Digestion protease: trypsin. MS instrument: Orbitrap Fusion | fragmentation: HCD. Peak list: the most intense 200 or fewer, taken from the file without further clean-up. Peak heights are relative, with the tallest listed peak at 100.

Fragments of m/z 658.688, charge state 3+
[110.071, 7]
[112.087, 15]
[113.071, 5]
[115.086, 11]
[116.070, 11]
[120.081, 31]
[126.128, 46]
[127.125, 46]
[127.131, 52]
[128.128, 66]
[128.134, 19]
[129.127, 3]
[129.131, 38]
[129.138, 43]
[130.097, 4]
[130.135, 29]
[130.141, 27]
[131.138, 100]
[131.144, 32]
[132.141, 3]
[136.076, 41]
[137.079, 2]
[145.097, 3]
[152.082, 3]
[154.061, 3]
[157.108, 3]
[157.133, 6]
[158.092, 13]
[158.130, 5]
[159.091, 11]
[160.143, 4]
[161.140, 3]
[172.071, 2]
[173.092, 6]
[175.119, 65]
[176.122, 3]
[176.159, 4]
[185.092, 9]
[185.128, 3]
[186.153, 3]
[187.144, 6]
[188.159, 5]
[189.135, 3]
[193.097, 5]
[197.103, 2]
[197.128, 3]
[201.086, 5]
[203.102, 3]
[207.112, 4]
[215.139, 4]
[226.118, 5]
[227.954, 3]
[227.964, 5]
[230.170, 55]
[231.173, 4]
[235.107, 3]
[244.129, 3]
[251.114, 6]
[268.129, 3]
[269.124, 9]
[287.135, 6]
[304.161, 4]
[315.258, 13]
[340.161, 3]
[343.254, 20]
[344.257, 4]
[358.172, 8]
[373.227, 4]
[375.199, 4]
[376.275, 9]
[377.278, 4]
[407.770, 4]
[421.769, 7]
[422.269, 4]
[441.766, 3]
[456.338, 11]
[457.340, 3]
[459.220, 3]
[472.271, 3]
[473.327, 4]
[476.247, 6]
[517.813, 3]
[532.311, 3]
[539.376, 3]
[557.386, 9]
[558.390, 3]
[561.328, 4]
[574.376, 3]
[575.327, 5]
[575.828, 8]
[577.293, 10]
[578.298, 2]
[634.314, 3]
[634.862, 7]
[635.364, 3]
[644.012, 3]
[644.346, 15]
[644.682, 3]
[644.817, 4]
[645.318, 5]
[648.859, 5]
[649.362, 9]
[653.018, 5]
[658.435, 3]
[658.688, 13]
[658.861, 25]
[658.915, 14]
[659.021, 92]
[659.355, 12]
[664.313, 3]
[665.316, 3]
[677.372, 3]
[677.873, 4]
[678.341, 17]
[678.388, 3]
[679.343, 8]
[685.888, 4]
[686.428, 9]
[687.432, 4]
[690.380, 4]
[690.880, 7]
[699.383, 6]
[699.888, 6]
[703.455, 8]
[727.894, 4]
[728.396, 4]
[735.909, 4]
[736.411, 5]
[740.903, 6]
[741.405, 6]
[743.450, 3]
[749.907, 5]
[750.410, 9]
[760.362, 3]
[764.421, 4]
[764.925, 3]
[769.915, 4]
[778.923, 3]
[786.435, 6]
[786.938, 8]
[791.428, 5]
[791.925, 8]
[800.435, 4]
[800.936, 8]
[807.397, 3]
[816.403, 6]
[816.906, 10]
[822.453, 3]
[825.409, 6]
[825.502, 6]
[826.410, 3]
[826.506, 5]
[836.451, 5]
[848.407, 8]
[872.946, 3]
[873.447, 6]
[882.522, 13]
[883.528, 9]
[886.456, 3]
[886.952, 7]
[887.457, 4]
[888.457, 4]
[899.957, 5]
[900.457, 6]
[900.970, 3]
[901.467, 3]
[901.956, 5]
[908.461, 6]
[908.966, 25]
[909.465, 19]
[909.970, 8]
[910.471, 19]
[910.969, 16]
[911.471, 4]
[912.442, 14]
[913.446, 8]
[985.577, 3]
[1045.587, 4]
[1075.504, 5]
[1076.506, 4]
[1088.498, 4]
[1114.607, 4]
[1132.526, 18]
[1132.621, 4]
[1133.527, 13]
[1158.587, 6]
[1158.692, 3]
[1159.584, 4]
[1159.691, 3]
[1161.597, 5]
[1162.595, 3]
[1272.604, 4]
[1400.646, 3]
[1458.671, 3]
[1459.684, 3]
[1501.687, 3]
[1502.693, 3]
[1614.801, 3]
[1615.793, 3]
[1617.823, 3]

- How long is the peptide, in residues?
  15 residues.

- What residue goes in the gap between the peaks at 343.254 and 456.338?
  The spacing of 113.084 matches leucine or isoleucine (L/I), whose residue mass is 113.084.

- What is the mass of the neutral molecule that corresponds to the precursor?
  First m/z − 1.00728, then × 3: 1973.042 Da.

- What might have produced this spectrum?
  [+229.1629]-ILTERGYSFTTTAER (99%)

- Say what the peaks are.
  tag reporter (131.138) | tag reporter (128.128) | y1 (175.119) | cleaved tag (230.170) | tag reporter (127.131) | tag reporter (127.125) | tag reporter (126.128) | tag reporter (129.138) | Imm-Y (136.076) | tag reporter (129.131) | tag reporter (131.144) | Imm-F (120.081) | tag reporter (130.135) | tag reporter (130.141) | b1 (343.254) | tag reporter (128.134) | y10 (1132.526) | y6 (678.341) | Imm-R-NH3 (112.087) | y8 (912.442) | parent^3 (658.688) | y10 iso1 (1133.527) | a1 (315.258) | b6-NH3 (882.522) | y1-NH3 (158.092) | b2 (456.338) | y14^2 iso1 (816.906) | y5 (577.293) | b11^2 iso1 (750.410) | b3 (557.386) | internal TT-H2O (185.092) | b6-NH3 iso1 (883.528) | b4 (686.428) | b9^2 iso1 (649.362) | y8 iso1 (913.446) | b12-NH3^2 (791.925) | y6 iso1 (679.343) | y3-NH3 (358.172) | b12^2 iso1 (800.936) | b5^2 (421.769) | b11-H2O^2 iso1 (741.405) | internal LT-CO (187.144) | y4 (476.247) | b10^2 (699.383) | b10^2 iso1 (699.888) | b11-H2O^2 (740.903) | y7 (825.409) | y2-NH3 (287.135) | internal TA (173.092) | y14^2 (816.403) | b5-NH3 (825.502) | b9^2 (648.859) | y11^2 iso1 (645.318) | y9 (1075.504) | b8^2 (575.327) | b11^2 (749.907) | parent-NH3^3 (653.018) | internal AE (201.086) | b12-H2O^2 (791.428) | b5-NH3 iso1 (826.506) | b12^2 (800.435) | b5^2 iso1 (422.269) | y2 (304.161) | y11^2 (644.817) | internal SF-CO (207.112) | b1 iso1 (344.257) | b7-NH3 (1045.587) | cleaved tag iso1 (231.173) | b4 iso1 (687.432) | b8-NH3 (1132.621) | internal LT (215.139) | y3 (375.199) | y9 iso1 (1076.506) | b10-H2O^2 (690.380) | internal SF (235.107) | b3-H2O (539.376) | y13-NH3 (1501.687) | y7 iso1 (826.410) | y1-H2O (157.108) | y1 iso1 (176.122) | internal TA-CO (145.097) | a4 (658.435) | b6-NH3^2 (441.766) | y4-NH3 (459.220) | tag reporter iso1 (132.141) | y7-H2O (807.397) | internal TT (203.102) | y13-NH3 iso1 (1502.693) | y12-NH3 (1400.646) | b3 iso1 (558.390) | b2 iso1 (457.340) | tag reporter (129.127) | internal LT-H2O (197.128) | Imm-Y iso1 (137.079) | y5 iso1 (578.298)

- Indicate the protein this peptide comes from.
  Actin-5C (Act5C, P10987), residues 193 to 207 (shared; other genes: 7).

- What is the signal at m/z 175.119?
  The ion observed at m/z 175.119 is y1. It represents the last residue (R), charge 1+.

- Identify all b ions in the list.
  b1, b2, b3, b4, b5, b8, b9, b10, b11 and b12.

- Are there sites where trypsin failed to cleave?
  missed=1; after R5.